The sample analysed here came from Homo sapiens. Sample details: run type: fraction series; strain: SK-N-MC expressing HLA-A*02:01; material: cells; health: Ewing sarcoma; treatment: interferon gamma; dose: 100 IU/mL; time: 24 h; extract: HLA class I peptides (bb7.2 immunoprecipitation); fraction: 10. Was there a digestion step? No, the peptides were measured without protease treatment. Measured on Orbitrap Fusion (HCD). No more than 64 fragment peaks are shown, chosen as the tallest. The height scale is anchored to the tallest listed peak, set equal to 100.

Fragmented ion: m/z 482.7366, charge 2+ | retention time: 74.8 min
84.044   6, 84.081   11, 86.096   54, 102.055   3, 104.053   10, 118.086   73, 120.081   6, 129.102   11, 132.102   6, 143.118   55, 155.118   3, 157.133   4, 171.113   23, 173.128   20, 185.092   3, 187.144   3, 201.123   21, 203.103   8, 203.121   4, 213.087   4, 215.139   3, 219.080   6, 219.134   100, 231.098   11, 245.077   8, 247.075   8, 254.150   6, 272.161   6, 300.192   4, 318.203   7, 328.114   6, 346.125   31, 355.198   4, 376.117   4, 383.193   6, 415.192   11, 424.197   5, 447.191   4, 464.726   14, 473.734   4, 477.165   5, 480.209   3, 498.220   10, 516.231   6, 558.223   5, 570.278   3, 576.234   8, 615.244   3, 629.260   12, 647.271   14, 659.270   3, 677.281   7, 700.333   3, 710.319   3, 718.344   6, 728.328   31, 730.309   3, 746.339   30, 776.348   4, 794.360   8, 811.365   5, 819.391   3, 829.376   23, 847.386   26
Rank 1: GLTEDMVTV 99%
Formula: C40H69N9O16S | Mass error: +0.4 ppm | Share of listed intensity explained: 81% | Backbone bonds with an ion: 6 of 8 | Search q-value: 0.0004 | Protein: E3 ubiquitin-protein ligase HUWE1 (HUWE1, Q7Z6Z7) | Location: 1749-1757 | Protein's organism: Homo sapiens
Explained peaks:
- 84.044: immonium E-H2O
- 86.096: immonium L/I
- 102.055: immonium E
- 104.053: immonium M
- 118.086: y1
- 143.118: a2
- 171.113: b2
- 187.144: internal LT-CO
- 201.123: y2-H2O
- 203.103: internal TE-CO
- 213.087: internal TE-H2O
- 215.139: internal LT
- 219.080: internal DM-CO
- 219.134: y2
- 231.098: internal TE
- 245.077: internal ED
- 247.075: internal DM
- 254.150: b3-H2O
- 272.161: b3
- 300.192: y3-H2O
- 318.203: y3
- 328.114: internal TED-H2O
- 346.125: internal TED
- 376.117: internal EDM
- 383.193: b4-H2O
- 447.191: internal DMVT
- 473.734: precursor-H2O^2
- 477.165: internal TEDM
- 498.220: b5-H2O
- 516.231: b5
- 629.260: b6-H2O
- 647.271: b6
- 718.344: a7
- 728.328: b7-H2O
- 746.339: b7
- 776.348: y7-H2O
- 794.360: y7
- 819.391: a8
- 829.376: b8-H2O
- 847.386: b8